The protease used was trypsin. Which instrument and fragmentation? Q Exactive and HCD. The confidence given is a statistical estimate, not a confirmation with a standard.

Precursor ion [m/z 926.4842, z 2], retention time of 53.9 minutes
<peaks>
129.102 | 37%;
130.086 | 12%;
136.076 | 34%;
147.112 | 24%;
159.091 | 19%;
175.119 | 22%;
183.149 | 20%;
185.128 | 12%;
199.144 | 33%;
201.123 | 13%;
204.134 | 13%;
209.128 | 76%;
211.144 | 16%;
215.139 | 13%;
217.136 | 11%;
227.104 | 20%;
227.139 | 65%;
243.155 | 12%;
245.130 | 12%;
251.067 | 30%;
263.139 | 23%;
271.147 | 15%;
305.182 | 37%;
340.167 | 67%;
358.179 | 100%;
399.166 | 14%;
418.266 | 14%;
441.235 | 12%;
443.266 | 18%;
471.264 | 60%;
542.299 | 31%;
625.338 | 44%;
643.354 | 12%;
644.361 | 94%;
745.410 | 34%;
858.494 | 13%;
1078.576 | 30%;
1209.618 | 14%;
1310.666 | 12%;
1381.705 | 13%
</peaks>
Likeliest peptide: (+26)-ISMLATMGYITPEITGK
Confidence in the match: fairly confident
Calculated monoisotopic mass: 1850.9522 Da
Mass error: +0.9 ppm
Share of listed intensity explained: 84%
Cleavages seen: 13 of 16
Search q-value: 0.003
Order taken from the database: I1-S2, G8-Y9, P12-E13
Ions assigned:
  129.102 y1-H2O
  130.086 y1-NH3
  136.076 Y immonium
  147.112 y1
  185.128 internal-LA
  199.144 a2
  204.134 y2
  209.128 b2-H2O
  215.139 internal-IT
  217.136 internal-ML-CO
  227.104 internal-PE
  227.139 b2
  245.130 internal-ML
  305.182 y3
  340.167 b3-H2O
  358.179 b3
  418.266 y4
  441.235 internal-ITPE
  443.266 a4
  471.264 b4
  542.299 b5
  625.338 b6-H2O
  643.354 b6
  644.361 y6
  745.410 y7
  858.494 y8
  1078.576 y10
  1209.618 y11
  1310.666 y12
  1381.705 y13